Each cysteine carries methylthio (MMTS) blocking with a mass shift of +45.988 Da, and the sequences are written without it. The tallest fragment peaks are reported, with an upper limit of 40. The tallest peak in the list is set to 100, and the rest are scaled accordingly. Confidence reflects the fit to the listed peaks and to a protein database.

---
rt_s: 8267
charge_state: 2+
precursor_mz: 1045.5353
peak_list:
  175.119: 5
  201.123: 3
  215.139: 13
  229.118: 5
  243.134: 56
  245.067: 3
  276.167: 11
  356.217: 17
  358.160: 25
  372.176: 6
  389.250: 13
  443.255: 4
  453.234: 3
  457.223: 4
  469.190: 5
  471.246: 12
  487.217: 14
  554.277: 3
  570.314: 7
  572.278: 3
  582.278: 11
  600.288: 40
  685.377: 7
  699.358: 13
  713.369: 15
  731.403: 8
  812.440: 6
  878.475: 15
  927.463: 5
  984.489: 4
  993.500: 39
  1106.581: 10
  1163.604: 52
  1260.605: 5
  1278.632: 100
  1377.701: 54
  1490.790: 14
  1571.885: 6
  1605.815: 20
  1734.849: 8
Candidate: IEIEDLVDGLDFNEVLTR [99%]
Modifications: none | Molecular formula: C92H148N22O33 | Theoretical neutral mass: 2089.0579 Da | Mass error: -0.9 ppm | Share of listed intensity explained: 89% | Bonds covered: 14 of 17
Identified fragments:
  175.119 y1
  201.123 internal DL-28
  215.139 a2
  229.118 internal DL
  243.134 b2
  276.167 y2
  356.217 b3
  358.160 internal IED
  372.176 internal EIE
  389.250 y3
  471.246 internal IEDL
  582.278 b5-18
  600.288 b5
  685.377 a6
  713.369 b6
  731.403 y6
  812.440 b7
  878.475 y7
  927.463 b8
  984.489 b9
  993.500 y8
  1106.581 y9
  1163.604 y10
  1278.632 y11
  1377.701 y12
  1490.790 y13
  1605.815 y14
  1734.849 y15

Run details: Derived from Paramecium triaurelia. The sample: strain: 51; material: whole cells; time: about 1.5 h before onset of autogamy; extract: anti-FLAG immunoprecipitation. Proteins were proteolysed with trypsin. These spectra were measured on LTQ Orbitrap Elite.